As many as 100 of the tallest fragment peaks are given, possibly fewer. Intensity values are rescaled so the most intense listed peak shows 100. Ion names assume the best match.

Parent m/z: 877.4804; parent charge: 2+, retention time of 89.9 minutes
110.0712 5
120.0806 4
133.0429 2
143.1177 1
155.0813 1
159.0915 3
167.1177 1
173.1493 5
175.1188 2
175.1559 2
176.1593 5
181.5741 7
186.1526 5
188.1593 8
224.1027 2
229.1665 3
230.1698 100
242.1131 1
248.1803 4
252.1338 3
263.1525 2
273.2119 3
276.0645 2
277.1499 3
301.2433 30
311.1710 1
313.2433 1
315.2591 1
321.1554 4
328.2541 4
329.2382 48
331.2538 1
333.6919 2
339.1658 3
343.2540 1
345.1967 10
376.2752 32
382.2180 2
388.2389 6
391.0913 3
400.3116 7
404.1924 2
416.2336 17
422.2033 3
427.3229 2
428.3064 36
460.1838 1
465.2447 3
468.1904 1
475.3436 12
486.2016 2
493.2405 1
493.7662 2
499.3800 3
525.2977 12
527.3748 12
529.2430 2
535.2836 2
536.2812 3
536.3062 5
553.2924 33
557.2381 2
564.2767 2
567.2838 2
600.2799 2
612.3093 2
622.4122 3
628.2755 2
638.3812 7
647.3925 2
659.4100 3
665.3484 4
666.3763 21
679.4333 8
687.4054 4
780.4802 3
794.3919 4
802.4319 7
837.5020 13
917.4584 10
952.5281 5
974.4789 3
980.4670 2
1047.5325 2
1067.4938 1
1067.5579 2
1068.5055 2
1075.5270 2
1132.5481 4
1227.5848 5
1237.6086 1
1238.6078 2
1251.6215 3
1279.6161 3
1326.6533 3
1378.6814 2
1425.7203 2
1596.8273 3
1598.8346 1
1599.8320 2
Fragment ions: 376.28 y1 +K[TMT6plex], 475.34 y2 +V, 622.41 y3 +F, 679.43 y4 +G, 780.48 y5 +T, 837.50 y6 +G, 952.53 y7 +N[Deamidated], 1067.56 y8 +D, 1227.58 y9 +C[Carbamidomethyl], 1326.65 y10 +V, 1425.72 y11 +V, 329.24 b1 +[TMT6plex]-V, 428.31 b2 +V, 527.37 b3 +V, 687.41 b4 +C[Carbamidomethyl], 802.43 b5 +D, 917.46 b6 +N[Deamidated], 974.48 b7 +G, 1075.53 b8 +T, 1132.55 b9 +G, 1279.62 b10 +F, 1378.68 b11 +V, 301.24 a1, 400.31 a2, 499.38 a3, 659.41 a4, 1047.53 a8, 1251.62 a10, 276.06 int. C[Carbamidomethyl]D, 391.09 int. C[Carbamidomethyl]DN[Deamidated], 120.08 Imm-F, 133.04 Imm-C(cam), 230.17 intact tag
Proposed peptide: [TMT6plex]-VVVC[Carbamidomethyl]DN[Deamidated]GTGFVK[TMT6plex] [confident, 99%]
PTMs: a TMT 6/10/11-plex tag on the N-terminus, carbamidomethylation on C4, deamidation on N6 and a TMT 6/10/11-plex tag on K12
Share of listed intensity explained: 59%
Bond coverage: 11 of 11
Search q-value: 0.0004
Residues whose order the peaks leave open: none

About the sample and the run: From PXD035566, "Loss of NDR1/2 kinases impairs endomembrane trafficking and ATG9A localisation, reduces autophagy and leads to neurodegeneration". This sample is of Mus musculus origin. Sample conditions: strain: C57BL/6J background; material: hippocampus; time: postnatal day 20; extract: total proteome (phospho-enrichment flow-through), high-pH reversed-phase fraction; tmt mix: 5 control and 5 Ndr1/2 double knockout hippocampi; fraction: high-pH fraction 4. Proteins were subjected to digestion with trypsin. The instrument in this experiment was Orbitrap Eclipse; ions were fragmented by HCD.